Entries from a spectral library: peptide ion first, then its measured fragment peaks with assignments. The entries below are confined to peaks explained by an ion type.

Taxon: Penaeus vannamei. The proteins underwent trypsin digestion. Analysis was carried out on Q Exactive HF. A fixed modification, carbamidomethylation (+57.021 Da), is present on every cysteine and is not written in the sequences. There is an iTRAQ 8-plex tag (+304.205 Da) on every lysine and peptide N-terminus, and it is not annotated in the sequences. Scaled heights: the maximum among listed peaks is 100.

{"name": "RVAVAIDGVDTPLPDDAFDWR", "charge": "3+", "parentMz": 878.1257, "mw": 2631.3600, "productMz": [159.091, 175.119, 300.155, 361.198, 401.264, 457.805, 511.220, 515.319, 543.829, 593.368, 650.877, 692.402, 694.329, 801.522, 809.354, 1021.437, 1029.642, 1086.660, 1231.573, 1300.750], "abundance": [31, 29, 28, 100, 23, 12, 11, 58, 63, 11, 63, 12, 23, 20, 20, 59, 17, 20, 35, 14], "assignment": ["immonium W", "y(1)", "int. AID", "y(2)", "b(5)++", "b(6)++", "y(8)++", "b(7)++", "b(8)++", "b(9)++", "b(10)++", "b(11)-H2O++", "y(5)", "b(5)", "y(6)", "y(8)", "b(7)", "b(8)", "y(10)", "b(10)"]}
P(correct): 99%